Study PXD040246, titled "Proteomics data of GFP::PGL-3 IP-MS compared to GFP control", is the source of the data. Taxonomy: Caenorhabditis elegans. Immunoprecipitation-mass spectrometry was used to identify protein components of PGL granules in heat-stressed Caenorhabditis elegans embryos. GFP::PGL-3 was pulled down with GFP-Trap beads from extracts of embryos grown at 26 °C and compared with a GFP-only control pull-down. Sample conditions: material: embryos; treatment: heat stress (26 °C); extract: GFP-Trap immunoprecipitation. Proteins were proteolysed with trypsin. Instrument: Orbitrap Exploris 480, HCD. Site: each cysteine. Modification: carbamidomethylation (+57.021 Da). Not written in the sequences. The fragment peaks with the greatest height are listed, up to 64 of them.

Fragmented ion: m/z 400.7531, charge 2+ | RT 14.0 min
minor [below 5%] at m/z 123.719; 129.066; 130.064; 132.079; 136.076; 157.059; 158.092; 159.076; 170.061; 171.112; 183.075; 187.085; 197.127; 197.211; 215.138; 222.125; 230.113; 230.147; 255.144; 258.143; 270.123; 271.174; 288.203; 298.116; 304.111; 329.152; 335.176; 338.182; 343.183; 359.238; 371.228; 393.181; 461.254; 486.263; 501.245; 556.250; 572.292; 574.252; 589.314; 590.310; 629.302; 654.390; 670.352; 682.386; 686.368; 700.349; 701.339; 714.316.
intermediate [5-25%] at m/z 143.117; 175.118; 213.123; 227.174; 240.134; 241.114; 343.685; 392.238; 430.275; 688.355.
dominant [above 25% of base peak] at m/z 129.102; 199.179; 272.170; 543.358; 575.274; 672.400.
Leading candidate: KELAAIR (very strong)
Modified residues: none; Molecular formula: C35H65N11O10; Calculated mass: 799.4916 Da; Error: +0.1 ppm; Explained intensity: 39%; Source protein: Large ribosomal subunit protein uL6 (rpl-9, Q95Y90); Residues: 63-69; Organism: Caenorhabditis elegans; Neutral mass: 799.492 Da
Fragment matches:
175.118	y1
288.203	y2
359.238	y3
430.275	y4
543.358	y5
672.400	y6
258.143	b2
371.228	b3
158.092	y1-17
271.174	y2-17
654.390	y6-18
240.134	b2-18
241.114	b2-17
213.123	b4-17^2+
230.147	a2
392.238	parent-17^2+